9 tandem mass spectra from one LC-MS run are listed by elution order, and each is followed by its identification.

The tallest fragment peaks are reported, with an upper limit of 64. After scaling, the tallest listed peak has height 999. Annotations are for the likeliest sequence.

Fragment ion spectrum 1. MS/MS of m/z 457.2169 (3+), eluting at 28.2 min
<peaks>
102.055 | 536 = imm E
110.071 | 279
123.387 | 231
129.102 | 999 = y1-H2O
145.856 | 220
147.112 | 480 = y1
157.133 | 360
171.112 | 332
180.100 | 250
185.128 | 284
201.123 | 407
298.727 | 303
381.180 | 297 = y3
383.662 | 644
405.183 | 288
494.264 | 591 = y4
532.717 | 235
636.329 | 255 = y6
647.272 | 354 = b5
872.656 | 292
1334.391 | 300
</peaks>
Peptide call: KMEEESAALM[+15.9949]SK
Reliability: 90%
Monoisotopic mass: 1368.6265 Da | Protein: Nucleoid-associated protein GXM18_18080 (GXM18_18080, A0ABX6JAV8)

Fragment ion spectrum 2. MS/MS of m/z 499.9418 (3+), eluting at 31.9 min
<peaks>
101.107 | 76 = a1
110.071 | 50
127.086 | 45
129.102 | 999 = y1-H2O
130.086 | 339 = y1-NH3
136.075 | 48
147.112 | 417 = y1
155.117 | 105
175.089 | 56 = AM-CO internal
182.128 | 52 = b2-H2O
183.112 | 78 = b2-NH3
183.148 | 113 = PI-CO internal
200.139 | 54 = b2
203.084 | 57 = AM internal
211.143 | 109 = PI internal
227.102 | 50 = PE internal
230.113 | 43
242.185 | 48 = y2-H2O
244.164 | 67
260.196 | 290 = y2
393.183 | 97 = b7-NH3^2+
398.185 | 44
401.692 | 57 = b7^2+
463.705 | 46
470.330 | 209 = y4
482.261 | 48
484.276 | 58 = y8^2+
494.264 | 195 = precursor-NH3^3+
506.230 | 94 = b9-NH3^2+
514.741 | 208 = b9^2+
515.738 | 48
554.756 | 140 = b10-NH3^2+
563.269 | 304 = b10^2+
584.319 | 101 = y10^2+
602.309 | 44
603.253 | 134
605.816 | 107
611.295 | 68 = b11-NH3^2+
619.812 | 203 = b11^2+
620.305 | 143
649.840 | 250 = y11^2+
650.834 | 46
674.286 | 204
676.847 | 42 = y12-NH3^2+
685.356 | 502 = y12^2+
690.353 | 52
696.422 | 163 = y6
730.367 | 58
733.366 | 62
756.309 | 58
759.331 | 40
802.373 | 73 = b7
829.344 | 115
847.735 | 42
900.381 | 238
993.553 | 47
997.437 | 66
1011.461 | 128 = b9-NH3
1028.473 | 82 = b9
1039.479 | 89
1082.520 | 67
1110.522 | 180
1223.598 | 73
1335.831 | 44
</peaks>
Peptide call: KAMAERDPEPILK
Reliability: 99%
Monoisotopic mass: 1496.8021 Da | Protein: Dihydropteroate synthase (GXM18_01145, A0ABX6J5X4)

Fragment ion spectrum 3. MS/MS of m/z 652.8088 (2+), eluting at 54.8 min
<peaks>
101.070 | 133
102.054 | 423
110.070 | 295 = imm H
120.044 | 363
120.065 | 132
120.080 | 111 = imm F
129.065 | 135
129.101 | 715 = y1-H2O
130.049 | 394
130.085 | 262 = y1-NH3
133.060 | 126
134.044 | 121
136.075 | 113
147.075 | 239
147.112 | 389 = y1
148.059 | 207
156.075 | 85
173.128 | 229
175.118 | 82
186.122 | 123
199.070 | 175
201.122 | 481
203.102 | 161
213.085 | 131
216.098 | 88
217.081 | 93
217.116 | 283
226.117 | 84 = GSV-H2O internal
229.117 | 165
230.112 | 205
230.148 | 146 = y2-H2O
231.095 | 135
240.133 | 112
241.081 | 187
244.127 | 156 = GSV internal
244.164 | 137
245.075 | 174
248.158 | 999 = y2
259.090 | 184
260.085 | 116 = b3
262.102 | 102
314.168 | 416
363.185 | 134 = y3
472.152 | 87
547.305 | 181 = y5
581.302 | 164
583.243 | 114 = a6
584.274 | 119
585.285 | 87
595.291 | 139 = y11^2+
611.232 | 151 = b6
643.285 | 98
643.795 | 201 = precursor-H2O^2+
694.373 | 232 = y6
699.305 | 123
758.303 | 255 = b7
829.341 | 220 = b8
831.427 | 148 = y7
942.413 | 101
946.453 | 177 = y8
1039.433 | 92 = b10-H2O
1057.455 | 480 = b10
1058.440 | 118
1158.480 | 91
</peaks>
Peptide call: DGSVDHFALDTK
Reliability: 99%
Monoisotopic mass: 1303.6044 Da | Protein: VOC family protein (GXM18_25860, A0ABX6JIF2)

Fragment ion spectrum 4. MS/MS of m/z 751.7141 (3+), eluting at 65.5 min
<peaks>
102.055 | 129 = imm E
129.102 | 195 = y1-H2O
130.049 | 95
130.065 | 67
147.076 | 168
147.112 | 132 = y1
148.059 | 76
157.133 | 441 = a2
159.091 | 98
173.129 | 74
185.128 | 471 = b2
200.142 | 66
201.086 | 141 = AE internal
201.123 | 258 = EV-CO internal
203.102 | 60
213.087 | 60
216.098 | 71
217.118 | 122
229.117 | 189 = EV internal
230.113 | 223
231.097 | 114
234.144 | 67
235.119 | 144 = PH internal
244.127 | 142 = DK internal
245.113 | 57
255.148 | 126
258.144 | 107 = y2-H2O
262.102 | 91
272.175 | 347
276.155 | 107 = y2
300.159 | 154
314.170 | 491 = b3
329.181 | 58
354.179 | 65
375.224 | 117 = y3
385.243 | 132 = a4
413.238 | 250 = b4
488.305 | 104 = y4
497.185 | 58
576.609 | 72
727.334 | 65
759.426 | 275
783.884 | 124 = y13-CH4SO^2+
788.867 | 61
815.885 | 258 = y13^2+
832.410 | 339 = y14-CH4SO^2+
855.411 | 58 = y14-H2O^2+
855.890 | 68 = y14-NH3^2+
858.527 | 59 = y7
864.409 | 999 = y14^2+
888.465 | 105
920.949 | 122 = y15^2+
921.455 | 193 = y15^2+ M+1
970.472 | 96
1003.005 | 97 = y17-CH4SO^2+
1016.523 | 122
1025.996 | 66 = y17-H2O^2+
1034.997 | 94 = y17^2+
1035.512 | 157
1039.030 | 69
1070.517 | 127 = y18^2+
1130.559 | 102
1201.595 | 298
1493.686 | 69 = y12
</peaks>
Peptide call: LAEVLPHM[+15.9949]DEEDKEILVEK
Reliability: 99%
Monoisotopic mass: 2252.1246 Da | Protein: Uncharacterized protein (GXM18_24115, A0ABX6JHP4)

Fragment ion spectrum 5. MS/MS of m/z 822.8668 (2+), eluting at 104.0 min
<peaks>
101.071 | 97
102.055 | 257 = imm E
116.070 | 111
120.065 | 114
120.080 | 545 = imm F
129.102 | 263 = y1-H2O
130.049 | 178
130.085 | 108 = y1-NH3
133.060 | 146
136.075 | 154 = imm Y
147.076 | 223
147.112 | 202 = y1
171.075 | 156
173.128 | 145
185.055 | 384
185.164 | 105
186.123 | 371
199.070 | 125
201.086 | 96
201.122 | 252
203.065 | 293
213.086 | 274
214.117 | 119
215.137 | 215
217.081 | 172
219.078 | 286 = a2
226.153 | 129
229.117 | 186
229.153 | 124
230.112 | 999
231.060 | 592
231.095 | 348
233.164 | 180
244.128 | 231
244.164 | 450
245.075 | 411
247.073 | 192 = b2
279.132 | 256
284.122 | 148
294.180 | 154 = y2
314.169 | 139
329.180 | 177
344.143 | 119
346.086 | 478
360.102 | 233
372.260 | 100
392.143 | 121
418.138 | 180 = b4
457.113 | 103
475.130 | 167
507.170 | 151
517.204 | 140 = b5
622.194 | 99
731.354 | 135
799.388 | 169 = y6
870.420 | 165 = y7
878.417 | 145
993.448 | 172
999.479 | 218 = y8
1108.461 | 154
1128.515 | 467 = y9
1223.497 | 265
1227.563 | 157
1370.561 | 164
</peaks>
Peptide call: DMGNVEEAYNEVFK
Reliability: 99%
Monoisotopic mass: 1643.7137 Da | Protein: Phosphoribosylaminoimidazole-succinocarboxamide synthase (purC, A0ABX6JGG4)

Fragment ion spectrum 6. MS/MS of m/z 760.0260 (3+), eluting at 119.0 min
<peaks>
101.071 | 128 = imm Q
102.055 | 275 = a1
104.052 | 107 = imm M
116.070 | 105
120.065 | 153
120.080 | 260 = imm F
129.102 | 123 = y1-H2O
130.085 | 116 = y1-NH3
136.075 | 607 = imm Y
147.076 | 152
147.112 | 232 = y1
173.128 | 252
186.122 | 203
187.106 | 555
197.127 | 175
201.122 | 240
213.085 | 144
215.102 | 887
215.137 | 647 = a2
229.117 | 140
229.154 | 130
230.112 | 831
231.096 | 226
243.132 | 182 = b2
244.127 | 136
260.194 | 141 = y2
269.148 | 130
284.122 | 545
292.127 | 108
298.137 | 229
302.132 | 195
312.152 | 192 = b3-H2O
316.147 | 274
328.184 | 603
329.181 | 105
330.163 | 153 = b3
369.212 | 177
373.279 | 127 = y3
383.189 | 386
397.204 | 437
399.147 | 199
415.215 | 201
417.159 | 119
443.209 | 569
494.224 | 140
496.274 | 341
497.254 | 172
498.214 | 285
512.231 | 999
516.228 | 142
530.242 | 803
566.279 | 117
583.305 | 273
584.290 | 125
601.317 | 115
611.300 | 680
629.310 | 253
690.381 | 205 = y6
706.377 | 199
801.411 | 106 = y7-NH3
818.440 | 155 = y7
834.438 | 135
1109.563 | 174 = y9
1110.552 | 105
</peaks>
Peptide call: EISLEDSFTM[+15.9949]YQQGMELLK
Reliability: 90%
Monoisotopic mass: 2277.0545 Da | Protein: Exodeoxyribonuclease 7 small subunit (xseB, A0ABX6JFU4)

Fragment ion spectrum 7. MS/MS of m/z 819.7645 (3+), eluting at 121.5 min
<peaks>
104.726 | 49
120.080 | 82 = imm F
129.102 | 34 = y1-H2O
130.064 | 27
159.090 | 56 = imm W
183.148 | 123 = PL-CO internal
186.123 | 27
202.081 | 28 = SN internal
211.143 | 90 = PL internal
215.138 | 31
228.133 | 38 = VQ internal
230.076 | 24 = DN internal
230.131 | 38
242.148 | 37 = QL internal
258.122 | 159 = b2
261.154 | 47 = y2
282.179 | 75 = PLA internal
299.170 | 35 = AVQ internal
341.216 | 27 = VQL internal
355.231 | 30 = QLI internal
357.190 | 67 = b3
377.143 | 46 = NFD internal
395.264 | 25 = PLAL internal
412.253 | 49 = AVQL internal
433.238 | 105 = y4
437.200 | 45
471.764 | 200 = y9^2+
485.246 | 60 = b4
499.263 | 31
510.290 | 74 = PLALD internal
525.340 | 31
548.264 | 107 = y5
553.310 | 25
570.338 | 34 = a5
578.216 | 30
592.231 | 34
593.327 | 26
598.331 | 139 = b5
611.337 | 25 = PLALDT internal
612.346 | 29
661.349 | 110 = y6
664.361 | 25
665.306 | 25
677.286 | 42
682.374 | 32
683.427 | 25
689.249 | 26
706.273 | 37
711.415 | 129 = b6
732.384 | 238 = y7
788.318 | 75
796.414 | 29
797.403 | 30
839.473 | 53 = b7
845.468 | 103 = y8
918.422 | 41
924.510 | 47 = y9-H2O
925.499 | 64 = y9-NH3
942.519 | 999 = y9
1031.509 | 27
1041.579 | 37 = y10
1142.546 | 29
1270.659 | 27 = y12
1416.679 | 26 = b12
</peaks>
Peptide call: WAVQLIQSNFDNVPLALDTANK
Reliability: 99%
Monoisotopic mass: 2456.2700 Da | Protein: Dihydropteroate synthase (GXM18_01145, A0ABX6J5X4)

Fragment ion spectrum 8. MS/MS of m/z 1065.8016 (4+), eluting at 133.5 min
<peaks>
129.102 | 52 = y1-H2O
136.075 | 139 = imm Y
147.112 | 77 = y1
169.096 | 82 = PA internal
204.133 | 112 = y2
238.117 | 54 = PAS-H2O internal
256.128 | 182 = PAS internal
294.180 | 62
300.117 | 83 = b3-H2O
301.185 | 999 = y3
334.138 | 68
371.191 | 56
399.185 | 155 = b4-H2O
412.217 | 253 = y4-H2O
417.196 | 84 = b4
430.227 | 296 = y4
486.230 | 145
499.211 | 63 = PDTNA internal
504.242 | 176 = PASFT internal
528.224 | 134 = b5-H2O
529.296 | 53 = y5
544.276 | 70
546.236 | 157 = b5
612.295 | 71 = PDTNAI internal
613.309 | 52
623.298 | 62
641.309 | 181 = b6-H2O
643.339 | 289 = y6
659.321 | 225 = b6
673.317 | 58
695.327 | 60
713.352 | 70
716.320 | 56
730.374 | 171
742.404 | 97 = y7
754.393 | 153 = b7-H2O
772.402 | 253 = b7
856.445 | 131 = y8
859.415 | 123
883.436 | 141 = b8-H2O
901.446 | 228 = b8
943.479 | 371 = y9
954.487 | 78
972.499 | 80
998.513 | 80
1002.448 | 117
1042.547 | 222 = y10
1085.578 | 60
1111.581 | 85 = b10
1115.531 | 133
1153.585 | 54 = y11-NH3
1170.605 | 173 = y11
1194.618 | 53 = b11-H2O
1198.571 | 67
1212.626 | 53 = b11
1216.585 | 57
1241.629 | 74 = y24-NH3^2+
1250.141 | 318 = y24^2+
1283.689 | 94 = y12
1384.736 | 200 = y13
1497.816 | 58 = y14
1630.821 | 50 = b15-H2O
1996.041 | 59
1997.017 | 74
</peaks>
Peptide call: ESTVEIIEPITYSVSIPASFTPDTNAITLQVSNVNVEPGK
Reliability: 99%
Monoisotopic mass: 4259.1737 Da | Protein: WxL domain-containing protein (GXM18_15590, A0ABX6JDN2)

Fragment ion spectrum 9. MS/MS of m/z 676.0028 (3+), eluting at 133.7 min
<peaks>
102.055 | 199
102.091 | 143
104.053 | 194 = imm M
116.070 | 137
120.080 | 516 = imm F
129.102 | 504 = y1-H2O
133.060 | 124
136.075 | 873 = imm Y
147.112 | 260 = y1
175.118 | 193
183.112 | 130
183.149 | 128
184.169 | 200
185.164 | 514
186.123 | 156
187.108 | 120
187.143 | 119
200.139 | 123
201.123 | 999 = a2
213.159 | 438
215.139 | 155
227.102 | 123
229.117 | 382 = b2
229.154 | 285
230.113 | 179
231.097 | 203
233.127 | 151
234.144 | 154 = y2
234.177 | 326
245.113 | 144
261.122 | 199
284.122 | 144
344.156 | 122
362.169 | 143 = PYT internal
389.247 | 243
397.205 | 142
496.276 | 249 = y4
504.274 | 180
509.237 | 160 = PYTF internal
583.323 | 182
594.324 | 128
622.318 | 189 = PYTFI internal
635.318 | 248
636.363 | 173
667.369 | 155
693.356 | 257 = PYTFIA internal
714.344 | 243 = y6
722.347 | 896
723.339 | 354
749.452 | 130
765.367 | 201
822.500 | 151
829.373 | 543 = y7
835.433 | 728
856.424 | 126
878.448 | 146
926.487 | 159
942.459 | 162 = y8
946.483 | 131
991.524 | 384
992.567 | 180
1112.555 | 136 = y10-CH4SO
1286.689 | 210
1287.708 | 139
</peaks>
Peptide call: DLPYTFIAYIDAM[+15.9949]YVSK
Reliability: 90%
Monoisotopic mass: 2024.9805 Da | Protein: ABC transporter substrate-binding protein (GXM18_05365, A0ABX6J4D7)

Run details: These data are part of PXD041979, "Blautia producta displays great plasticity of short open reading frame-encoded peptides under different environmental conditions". The sample under study is from Blautia producta ATCC 27340 = DSM 2950. These conditions combined YCFA or BHI medium, different pH values and supplements (yeast extract, short-chain fatty acids or LPS). Full proteomes and low-molecular-weight fractions (after acidic or basic depletion of large proteins) were analysed by bottom-up proteomics, and two conditions were also analysed by top-down proteomics. The sample: strain: DSM 2950; genome: CP039126; material: cells; time: exponential phase; medium: YCFA; extract: low-molecular-weight fraction, basic depletion (ACN/TEAB). Digest: trypsin. The technique used to fragment the peptides was HCD.